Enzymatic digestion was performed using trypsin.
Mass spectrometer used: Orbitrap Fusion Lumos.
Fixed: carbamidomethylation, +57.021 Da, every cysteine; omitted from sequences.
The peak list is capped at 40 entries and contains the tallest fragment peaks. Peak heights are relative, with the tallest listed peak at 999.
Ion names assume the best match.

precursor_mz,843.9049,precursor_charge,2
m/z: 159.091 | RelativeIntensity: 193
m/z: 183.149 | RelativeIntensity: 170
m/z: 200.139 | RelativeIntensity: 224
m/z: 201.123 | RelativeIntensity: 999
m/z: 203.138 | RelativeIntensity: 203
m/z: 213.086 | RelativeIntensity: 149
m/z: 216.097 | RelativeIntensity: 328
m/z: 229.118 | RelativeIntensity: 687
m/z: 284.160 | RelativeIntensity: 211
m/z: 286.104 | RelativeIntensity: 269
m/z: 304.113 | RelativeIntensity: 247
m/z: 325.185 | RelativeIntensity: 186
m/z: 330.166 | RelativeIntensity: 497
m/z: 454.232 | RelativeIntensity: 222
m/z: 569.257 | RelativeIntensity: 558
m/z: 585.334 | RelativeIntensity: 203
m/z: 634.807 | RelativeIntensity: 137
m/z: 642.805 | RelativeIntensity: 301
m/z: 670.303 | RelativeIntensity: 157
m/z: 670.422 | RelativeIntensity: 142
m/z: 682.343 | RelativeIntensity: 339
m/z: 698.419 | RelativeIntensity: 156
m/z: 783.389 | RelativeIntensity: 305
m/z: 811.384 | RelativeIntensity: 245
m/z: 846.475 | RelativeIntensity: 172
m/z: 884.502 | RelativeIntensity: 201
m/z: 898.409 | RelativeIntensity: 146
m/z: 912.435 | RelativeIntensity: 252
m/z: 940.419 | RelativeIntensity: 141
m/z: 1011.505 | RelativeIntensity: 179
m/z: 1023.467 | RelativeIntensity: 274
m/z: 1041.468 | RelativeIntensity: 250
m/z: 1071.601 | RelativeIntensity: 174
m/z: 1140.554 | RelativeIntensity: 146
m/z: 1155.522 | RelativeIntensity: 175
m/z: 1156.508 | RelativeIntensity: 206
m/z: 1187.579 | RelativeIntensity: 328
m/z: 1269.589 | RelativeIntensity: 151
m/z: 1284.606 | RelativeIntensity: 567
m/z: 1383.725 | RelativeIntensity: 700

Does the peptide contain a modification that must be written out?
No, nothing to report.

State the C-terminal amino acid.
Alanine (A).

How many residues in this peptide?
15 residues.

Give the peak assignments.
a2 at 201.12 | y2 at 203.14 | b2 at 229.12 | internal PIN at 325.19 | b3 at 330.17 | internal PINE at 454.23 | internal PINED at 569.26 | internal PINEDI at 682.34 | b7 at 783.39 | b8 at 898.41 | b9 at 1011.51 | b10 at 1140.55 | b11 at 1269.59

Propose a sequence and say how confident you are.
* DITPINEDIEETNIA 0.99

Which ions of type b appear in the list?
b2, b3, b7, b8, b9, b10 and b11.